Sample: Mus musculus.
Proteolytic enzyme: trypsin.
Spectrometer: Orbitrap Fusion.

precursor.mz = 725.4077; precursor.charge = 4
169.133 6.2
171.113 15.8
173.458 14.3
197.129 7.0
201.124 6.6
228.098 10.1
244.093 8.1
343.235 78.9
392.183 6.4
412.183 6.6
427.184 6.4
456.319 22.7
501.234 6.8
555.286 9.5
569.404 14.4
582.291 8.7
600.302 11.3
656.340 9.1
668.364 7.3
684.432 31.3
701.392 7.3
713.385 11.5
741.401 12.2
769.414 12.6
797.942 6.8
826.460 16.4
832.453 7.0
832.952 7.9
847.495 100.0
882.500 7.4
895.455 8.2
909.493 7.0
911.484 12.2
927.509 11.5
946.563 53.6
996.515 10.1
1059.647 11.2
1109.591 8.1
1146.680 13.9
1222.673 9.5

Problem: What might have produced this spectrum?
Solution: AVDQSVLLTKPEAELSASLVYDLLPVK
Confidence: firm
Alternative assignments: none in contention

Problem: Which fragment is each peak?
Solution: 169.133: int. PV-CO, 171.113: b2, 197.129: int. PV, 201.124: int. LS, 244.093: int. DQ, 343.235: y3, 392.183: int. YDL, 427.184: int. PEAE, 456.319: y4, 501.234: b5, 569.404: y5, 582.291: b6-H2O, 600.302: b6, 668.364: b13-NH3^2+, 684.432: y6, 713.385: b7, 741.401: b14^2+, 797.942: b15^2+, 832.453: b16-H2O^2+, 832.952: b16-H2O^2+ M+1, 847.495: y7, 911.484: b18-H2O^2+, 927.509: b9, 946.563: y8, 1059.647: y9, 1146.680: y10

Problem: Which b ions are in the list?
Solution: b2, b5, b6, b7, b9, b14 and b15.

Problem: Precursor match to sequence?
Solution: The theoretical value, m/z 725.4073, yields a relative error of +0.5 ppm.